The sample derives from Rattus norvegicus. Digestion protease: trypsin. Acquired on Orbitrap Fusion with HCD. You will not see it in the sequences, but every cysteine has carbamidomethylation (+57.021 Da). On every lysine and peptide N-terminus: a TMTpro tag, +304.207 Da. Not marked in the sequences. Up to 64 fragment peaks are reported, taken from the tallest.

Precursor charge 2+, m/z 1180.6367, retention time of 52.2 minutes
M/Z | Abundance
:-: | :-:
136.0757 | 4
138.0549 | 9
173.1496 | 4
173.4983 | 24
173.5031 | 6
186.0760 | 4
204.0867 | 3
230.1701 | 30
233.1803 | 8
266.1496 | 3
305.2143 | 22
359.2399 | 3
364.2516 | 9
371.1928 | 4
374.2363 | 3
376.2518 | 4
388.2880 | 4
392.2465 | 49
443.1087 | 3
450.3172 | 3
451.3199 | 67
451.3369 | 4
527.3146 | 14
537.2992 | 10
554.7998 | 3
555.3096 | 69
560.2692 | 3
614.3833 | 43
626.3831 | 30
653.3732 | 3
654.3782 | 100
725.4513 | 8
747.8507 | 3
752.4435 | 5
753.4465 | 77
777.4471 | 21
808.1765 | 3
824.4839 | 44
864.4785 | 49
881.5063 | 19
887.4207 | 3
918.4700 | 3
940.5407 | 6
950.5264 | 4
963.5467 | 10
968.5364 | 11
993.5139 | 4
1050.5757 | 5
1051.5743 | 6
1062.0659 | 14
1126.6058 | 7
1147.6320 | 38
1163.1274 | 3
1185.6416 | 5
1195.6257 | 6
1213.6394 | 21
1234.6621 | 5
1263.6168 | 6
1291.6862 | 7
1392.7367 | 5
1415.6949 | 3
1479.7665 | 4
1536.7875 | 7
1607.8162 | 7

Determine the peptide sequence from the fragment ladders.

The precursor ion (m/z 1180.6367, charge 2+) has a neutral mass of 2359.259 Da.

y series, reading in from the C-terminus, initial value water plus a proton (19.018):
y1 451.3199: +432.3021 = K(+304.21)
y2 614.3833: +163.0634 = Y
y3 777.4471: +163.0638 = Y
y4 864.4785: +87.0314 = S
y5 963.5467: +99.0682 = V
y6 1050.5757: +87.0290 = S
y7 1147.6320: +97.0563 = P
y8 1234.6621: +87.0301 = S
y9 1291.6862: +57.0241 = G
y10 1392.7367: +101.0505 = T
y11 1479.7665: +87.0298 = S
y12 1536.7875: +57.0210 = G
y13 1607.8162: +71.0287 = A
Subtract the last y ion from the whole peptide (MH+): 752.45 = a stretch that the mass alone does not identify

For the b series, read from the N-terminus and start from a proton (1.007):
b1 392.2465: +391.2392 = S with the terminal +304.21
b2 555.3096: +163.0631 = Y
b3 654.3782: +99.0686 = V
b4 753.4465: +99.0683 = V
b5 824.4839: +71.0374 = A
b6 881.5063: +57.0224 = G
b7 968.5364: +87.0301 = S
b9 1126.6058: +158.0694 = a gap that could be A + S, or G + T
b10 1213.6394: +87.0336 = S

SYVVAGSTGSPSVSYYK matches; calculated mass 2359.256 Da.

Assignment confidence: near certain, 99%
Marked peaks: 451.3199 [y1 +K]; 614.3833 [y2 +Y]; 777.4471 [y3 +Y]; 864.4785 [y4 +S]; 963.5467 [y5 +V]; 1050.5757 [y6 +S]; 1147.6320 [y7 +P]; 1234.6621 [y8 +S]; 1291.6862 [y9 +G]; 1392.7367 [y10 +T]; 1479.7665 [y11 +S]; 1536.7875 [y12 +G]; 1607.8162 [y13 +A]; 392.2465 [b1 +S]; 555.3096 [b2 +Y]; 654.3782 [b3 +V]; 753.4465 [b4 +V]; 824.4839 [b5 +A]; 881.5063 [b6 +G]; 968.5364 [b7 +S]; 1126.6058 [b9 +TG]; 1213.6394 [b10 +S]; 537.2992 [b2-H2O]; 950.5264 [b7-H2O]; 1051.5743 [b8-H2O]; 1195.6257 [b10-H2O]; 364.2516 [a1]; 527.3146 [a2]; 626.3831 [a3]; 725.4513 [a4]; 940.5407 [a7]; 1185.6416 [a10]; 371.1928 [int. SPSV]; 136.0757 [imm Y]; 305.2143 [whole tag]